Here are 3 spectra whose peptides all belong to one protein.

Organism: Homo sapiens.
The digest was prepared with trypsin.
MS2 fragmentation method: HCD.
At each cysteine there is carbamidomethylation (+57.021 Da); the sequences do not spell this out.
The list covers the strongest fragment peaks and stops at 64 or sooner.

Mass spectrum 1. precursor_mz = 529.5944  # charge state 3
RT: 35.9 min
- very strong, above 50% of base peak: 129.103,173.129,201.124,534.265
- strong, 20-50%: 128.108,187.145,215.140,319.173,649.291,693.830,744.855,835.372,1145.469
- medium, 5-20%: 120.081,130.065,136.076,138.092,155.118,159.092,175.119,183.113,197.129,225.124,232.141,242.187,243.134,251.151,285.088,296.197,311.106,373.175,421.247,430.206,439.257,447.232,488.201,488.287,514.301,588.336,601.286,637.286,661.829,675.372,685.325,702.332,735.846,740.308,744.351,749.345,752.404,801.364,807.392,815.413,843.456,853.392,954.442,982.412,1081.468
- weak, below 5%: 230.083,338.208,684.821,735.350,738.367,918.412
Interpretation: VTIKYM[Oxidation]WDSQSGR (prob. 99%)
Ions assigned: 175.12 is y1; 232.14 is y2; 319.17 is y3; 447.23 is y4; 534.27 is y5; 649.29 is y6; 835.37 is y7; 982.41 is y8; 1145.47 is y9; 637.29 is y10(2+); 693.83 is y11(2+); 744.35 is y12(2+); 201.12 is b2; 752.40 is b6; 430.21 is y4-NH3; 918.41 is y8-CH4SO; 1081.47 is y9-CH4SO; 661.83 is y11-CH4SO(2+); 684.82 is y11-H2O(2+); 735.35 is y12-H2O(2+); 735.85 is y12-NH3(2+); 183.11 is b2-H2O; 296.20 is b3-H2O; 588.34 is b5-NH3; 173.13 is a2; 187.15 is TI-CO internal; 197.13 is TI-H2O internal; 215.14 is TI internal; 242.19 is IK internal; 311.11 is YM[Oxidation] internal; 136.08 is immonium Y; 159.09 is immonium W; 685.33 is y11-H2O(2+)+i; 744.86 is y12(2+)+i

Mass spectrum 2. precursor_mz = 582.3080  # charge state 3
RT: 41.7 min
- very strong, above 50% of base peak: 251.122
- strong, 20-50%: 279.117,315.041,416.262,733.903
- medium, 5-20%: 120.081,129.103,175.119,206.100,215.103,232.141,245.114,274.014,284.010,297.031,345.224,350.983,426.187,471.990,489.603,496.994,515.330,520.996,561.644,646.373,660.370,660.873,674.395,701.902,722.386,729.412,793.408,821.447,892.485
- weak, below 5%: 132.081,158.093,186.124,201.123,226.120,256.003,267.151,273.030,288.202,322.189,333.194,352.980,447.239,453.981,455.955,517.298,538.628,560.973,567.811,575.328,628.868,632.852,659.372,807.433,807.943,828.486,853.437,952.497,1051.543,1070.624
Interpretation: MFFGKNKVM[Oxidation]MVALGR (prob. 98%)
Ions assigned: 175.12 is y1; 232.14 is y2; 345.22 is y3; 416.26 is y4; 515.33 is y5; 646.37 is y6; 793.41 is y7; 892.49 is y8; 567.81 is y10(2+); 660.37 is y12(2+); 733.90 is y13(2+); 489.60 is y13(3+); 807.43 is y14(2+); 538.63 is y14(3+); 279.12 is b2; 426.19 is b3; 853.44 is b7; 952.50 is b8; 158.09 is y1-NH3; 729.41 is y7-CH4SO; 701.90 is y13-CH4SO(2+); 251.12 is a2; 560.97 is p-CH4SO(3+); 186.12 is GK internal; 333.19 is FGK internal; 447.24 is FGKN internal; 120.08 is immonium F; 660.87 is y12(2+)+i

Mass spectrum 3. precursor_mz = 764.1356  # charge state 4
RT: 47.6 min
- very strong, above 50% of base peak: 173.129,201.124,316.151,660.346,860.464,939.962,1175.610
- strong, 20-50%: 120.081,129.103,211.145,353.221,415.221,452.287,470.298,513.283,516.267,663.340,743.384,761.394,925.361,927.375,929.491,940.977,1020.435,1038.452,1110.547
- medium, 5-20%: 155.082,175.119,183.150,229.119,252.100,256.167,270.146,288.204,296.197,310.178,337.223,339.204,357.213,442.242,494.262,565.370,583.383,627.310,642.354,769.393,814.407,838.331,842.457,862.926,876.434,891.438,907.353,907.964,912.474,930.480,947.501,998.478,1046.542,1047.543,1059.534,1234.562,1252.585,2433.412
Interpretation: AGNKAAFTVSLDPGPLEQFPHSM[Oxidation]EPQLR (prob. 99%)
Ions assigned: 175.12 is y1; 288.20 is y2; 642.35 is y5; 876.43 is y7; 1110.55 is y9; 814.41 is y13(2+); 862.93 is y14(2+); 891.44 is y15(2+); 939.96 is y16(2+); 442.24 is b5; 513.28 is b6; 660.35 is b7; 761.39 is b8; 860.46 is b9; 947.50 is b10; 1175.61 is b12; 1046.54 is y9-CH4SO; 907.96 is y16-CH4SO(2+); 743.38 is b8-H2O; 842.46 is b9-H2O; 929.49 is b10-H2O; 930.48 is b10-NH3; 155.08 is PG internal; 173.13 is TV-CO internal; 183.15 is PL-CO internal; 201.12 is TV internal; 211.15 is PL internal; 229.12 is LD internal; 316.15 is SLD internal; 339.20 is PQL internal; 415.22 is VSLD internal; 494.26 is PGPLE internal; 120.08 is immonium F; 1047.54 is y9-CH4SO+i

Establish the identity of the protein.
mRNA turnover protein 4 homolog (MRTO4, Q9UKD2).

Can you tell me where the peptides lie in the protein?
MFFGKNKVMMVALGR (65-79), AGNKAAFTVSLDPGPLEQFPHSMEPQLR (127-154), VTIKYMWDSQSGR (202-214).

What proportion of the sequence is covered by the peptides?
56 of 239 residues covered (23%).